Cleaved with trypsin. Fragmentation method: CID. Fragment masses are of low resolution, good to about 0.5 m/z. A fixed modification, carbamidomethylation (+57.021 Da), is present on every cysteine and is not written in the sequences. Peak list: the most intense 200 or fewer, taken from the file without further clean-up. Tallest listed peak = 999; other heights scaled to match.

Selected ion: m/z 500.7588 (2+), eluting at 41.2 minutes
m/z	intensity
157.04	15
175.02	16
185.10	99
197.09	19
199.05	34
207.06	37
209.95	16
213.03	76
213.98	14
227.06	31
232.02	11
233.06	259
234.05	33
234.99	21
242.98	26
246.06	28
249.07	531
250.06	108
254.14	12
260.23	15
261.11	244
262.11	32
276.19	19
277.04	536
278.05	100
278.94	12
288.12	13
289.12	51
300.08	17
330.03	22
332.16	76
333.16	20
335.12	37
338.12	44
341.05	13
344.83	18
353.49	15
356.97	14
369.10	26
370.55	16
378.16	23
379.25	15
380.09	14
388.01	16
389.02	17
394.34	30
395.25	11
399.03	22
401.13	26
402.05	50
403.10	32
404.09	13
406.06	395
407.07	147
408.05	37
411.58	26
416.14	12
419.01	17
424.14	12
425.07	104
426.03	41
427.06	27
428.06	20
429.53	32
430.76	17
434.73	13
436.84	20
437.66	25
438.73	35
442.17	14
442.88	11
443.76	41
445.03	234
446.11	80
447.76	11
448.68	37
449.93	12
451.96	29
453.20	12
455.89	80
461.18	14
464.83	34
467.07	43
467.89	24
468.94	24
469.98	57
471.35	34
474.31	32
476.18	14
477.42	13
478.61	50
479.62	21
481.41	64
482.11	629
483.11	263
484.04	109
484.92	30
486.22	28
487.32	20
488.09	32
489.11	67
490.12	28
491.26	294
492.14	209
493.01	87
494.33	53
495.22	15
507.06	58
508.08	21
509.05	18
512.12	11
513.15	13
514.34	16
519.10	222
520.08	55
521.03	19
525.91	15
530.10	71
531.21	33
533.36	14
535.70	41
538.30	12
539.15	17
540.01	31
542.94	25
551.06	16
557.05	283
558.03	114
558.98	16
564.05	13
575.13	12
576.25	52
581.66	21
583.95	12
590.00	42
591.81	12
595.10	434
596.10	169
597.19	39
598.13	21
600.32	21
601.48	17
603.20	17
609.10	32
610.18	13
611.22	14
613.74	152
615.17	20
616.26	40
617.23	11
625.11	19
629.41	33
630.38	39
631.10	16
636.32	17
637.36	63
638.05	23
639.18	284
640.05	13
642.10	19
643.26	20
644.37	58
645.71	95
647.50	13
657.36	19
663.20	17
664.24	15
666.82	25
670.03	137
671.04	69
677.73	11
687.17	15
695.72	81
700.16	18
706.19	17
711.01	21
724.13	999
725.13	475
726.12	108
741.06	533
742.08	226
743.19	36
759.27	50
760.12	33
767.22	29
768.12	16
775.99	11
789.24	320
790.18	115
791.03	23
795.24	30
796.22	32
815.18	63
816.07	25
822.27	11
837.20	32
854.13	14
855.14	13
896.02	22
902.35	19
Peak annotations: y2 338.12 | y3 425.07 | y4 482.11 | y5 595.10 | y6 724.13 | b2 277.04 | b3 406.06 | b4 519.10 | b5 576.25 | a2 249.07 | a3 378.16 | y3 M+1 426.03 | y4 M+1 483.11 | b4 M+1 520.08 | y5 M+1 596.10 | y6 M+1 725.13
Candidates, best first:
#1 YLEIGSYR - firm, 99%
PTMs: none; Calculated monoisotopic mass: 999.5025 Da; Precursor mass error: +0.5 ppm; Intensity explained: 37%; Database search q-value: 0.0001; Observed mass: 999.503 Da; Residues the ladder does not order: Y1-L2, Y7-R8